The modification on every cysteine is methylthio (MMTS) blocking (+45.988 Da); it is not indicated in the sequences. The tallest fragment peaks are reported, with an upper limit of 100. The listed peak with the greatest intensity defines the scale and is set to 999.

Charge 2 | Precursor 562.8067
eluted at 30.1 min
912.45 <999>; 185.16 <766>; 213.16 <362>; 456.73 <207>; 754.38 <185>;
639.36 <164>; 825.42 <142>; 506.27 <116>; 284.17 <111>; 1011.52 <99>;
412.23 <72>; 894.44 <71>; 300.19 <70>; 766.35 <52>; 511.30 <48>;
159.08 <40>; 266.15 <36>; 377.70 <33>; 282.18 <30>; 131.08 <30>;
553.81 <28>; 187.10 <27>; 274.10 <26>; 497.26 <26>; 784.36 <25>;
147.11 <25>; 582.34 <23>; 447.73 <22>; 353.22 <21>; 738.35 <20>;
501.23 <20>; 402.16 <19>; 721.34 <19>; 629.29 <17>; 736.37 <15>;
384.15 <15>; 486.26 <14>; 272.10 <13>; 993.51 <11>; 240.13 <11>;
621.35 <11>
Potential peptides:
* IVSADGAVQHK - 0.99
Modified residues: none
Formula: C48H81N15O16
Error: +0.2 ppm
Cleavages seen: 10 of 10
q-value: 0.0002
Protein match: Apyrase-3 (apy-3, G4WZX9)
Position in protein: 188-198
Protein's organism: Heligmosomoides polygyrus
Order not shown by the fragments: none
Assignments:
912.45  y9
185.16  a2
213.16  b2
456.73  y9++
754.38  y7
639.36  y6
825.42  y8
506.27  y10++
284.17  y2
1011.52  y10
412.23  y3
894.44  y9-H2O
300.19  b3
511.30  y4
377.70  y7++
282.18  b3-H2O
553.81  parent-H2O++
274.10  SAD internal
497.26  y10-H2O++
147.11  y1
582.34  y5
447.73  y9-H2O++
353.22  b4-H2O
736.37  y7-H2O
486.26  b5
993.51  y10-H2O

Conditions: The origin of the sample is Heligmosomoides polygyrus bakeri. Conditions of this sample: material: excretory-secretory products; time: L4 stage (6 days post infection). Digestion: trypsin. The instrument used was LTQ Orbitrap Elite.